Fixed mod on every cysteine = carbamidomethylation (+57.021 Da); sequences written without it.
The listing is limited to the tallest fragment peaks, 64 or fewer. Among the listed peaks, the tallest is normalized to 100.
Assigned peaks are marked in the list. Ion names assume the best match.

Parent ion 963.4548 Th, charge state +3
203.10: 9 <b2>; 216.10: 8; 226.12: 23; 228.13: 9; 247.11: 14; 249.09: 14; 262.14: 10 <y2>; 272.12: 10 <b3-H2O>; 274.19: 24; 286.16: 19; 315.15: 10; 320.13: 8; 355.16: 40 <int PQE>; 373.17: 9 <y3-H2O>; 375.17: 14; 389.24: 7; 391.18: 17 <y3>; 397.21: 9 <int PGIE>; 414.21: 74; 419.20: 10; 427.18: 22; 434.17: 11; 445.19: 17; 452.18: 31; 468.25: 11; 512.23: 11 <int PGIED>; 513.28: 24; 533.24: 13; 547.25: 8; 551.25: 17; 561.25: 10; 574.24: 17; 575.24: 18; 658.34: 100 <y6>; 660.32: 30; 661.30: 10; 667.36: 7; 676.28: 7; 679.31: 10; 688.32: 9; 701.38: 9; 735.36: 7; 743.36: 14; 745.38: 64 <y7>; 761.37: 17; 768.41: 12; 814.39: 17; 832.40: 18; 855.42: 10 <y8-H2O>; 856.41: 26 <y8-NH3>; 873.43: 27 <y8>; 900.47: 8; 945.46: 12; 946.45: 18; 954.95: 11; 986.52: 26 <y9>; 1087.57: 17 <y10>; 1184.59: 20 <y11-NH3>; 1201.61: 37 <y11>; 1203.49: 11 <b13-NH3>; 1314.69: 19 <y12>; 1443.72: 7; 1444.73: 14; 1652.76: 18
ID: TTSNANSSGTANNPQEINTIQSPGIEDK
Confidence: probable, 90%
PTMs: none | Chemical formula: C116H190N36O50 | Calculated monoisotopic mass: 2887.3432 Da | Precursor error: -0.2 ppm | Explained intensity: 41% | Cleavages seen: 10 of 27 | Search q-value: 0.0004 | Protein match: Serine/threonine-protein kinase AKL1 (AKL1, P38080) | Position in protein: 437-464 | Residues whose order the peaks leave open: S3-E16, P23-I25, D27-K28

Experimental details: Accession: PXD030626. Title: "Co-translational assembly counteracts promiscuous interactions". Origin (species): Saccharomyces cerevisiae. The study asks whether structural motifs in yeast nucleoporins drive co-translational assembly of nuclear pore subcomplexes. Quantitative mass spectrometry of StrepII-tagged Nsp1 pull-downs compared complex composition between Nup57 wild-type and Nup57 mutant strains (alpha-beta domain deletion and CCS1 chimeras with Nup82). Sample details: material: affinity pull-down eluate. The peptides come from proteins digested with trypsin. Recorded on Orbitrap Fusion Lumos. Peaks come from MaxQuant's processed lists, in which most multiply charged fragments are given as 1+.